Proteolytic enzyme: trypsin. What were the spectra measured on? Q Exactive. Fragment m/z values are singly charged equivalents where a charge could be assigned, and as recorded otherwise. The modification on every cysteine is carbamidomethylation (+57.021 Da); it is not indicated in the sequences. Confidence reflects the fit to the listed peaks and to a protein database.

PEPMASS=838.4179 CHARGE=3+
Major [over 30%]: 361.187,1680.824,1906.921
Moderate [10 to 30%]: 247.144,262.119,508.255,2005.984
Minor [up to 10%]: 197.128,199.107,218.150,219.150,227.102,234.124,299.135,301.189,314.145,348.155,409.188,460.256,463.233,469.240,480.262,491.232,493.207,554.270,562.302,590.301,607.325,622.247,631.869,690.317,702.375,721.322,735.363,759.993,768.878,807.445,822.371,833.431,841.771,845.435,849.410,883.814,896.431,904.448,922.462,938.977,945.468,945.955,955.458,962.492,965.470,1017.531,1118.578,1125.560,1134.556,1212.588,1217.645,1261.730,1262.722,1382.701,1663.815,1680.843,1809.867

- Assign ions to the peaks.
  y2 +AK 218.150; y4 +CD 493.207; y5 +E 622.247; y6 +V 721.322; y7 +K 849.410; y8 +I 962.492; y9 +Y 1125.560; y10 +S 1212.588; y12 +GL 1382.701; y13++ +S 735.363; y15 +PN 1680.824; y16 +E 1809.867; y17 +P 1906.921; y18 +V 2005.984; b2 +VF 247.144; b3 +N 361.187; b4 +F 508.255; b5 +V 607.325; y8-NH3 945.468; y9-H2O++ 554.270; y15-NH3 1663.815; y16-H2O++ 896.431; b4-NH3 491.232; b5-NH3 590.301; a2 219.150; a4 480.262; int VP 197.128; int PE-CO 199.107; int PE 227.102; int FN-CO 234.124; int FN 262.119; int PNS 299.135; int FNF 409.188; int PNSGL 469.240

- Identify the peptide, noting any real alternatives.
  VFNFVPEPNSGLSYIKVECDAK
Confidence in the match: very strong, 99%
Close rivals: none

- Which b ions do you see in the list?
  b2, b3, b4 and b5.

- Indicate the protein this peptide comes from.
  Sodium/potassium-transporting ATPase subunit beta (NEMVEDRAFT_v1g237547, A7SVE8), residues 192 to 213.